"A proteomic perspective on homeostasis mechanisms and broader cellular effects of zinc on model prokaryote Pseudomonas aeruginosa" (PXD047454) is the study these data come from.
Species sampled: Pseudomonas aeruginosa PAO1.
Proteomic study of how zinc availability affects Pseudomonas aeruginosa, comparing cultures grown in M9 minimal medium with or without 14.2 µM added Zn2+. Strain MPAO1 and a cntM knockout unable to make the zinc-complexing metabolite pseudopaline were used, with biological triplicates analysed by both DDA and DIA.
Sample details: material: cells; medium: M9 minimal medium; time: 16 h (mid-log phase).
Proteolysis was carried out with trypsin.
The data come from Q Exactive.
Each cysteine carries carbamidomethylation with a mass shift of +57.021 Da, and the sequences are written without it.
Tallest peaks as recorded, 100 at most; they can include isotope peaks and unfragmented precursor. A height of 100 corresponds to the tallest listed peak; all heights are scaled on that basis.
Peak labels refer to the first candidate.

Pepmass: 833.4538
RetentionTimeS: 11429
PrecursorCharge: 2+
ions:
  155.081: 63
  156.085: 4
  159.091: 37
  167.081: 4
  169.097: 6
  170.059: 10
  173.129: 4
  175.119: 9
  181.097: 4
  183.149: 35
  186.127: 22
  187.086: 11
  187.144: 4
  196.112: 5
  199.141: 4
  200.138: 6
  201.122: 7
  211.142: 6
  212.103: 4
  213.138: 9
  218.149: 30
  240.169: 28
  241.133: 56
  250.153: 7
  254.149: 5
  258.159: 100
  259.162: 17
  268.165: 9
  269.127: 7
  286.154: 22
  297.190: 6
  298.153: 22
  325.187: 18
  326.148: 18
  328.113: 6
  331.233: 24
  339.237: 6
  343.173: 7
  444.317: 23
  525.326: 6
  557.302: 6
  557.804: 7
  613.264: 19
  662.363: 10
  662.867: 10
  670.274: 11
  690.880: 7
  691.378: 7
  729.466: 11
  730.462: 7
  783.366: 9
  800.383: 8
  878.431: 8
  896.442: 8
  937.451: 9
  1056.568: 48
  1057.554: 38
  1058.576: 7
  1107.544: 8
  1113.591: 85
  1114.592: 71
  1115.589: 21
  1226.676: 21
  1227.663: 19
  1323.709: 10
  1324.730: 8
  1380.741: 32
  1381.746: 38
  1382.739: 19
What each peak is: int. GP (155.081) | int. GP iso1 (156.085) | immonium W (159.091) | int. PI-CO (183.149) | y2-H2O+ (200.138) | y2-NH3+ (201.122) | int. PI (211.142) | y2+ (218.149) | int. VGP (254.149) | a2+ (258.159) | a2+ iso1 (259.162) | int. GPI (268.165) | b2+ (286.154) | int. GPIG (325.187) | int. PDD (328.113) | y3+ (331.233) | b3+ (343.173) | y4+ (444.317) | y10++ (557.302) | y10++ iso1 (557.804) | int. PDDWV (613.264) | y12++ (662.363) | y12++ iso1 (662.867) | y13++ (690.880) | y13++ iso1 (691.378) | y6+ (729.466) | b9+ (937.451) | y9+ (1056.568) | y10+ (1113.591) | y10+ iso1 (1114.592) | y10+ iso2 (1115.589) | y11+ (1226.676) | y12+ (1323.709) | y13+ (1380.741) | y13+ iso1 (1381.746) | y13+ iso2 (1382.739)
Sequences that fit:
1. WVGPIGPDDWVLLAK, very strong
Molecular formula: C81H120N18O20
Mass error: +0.3 ppm
Backbone bonds with an ion: 9 of 14
Taxon: Pseudomonas aeruginosa
Order not fixed by the main ion series: W1-V2, P7-D9, W10-V11, A14-K15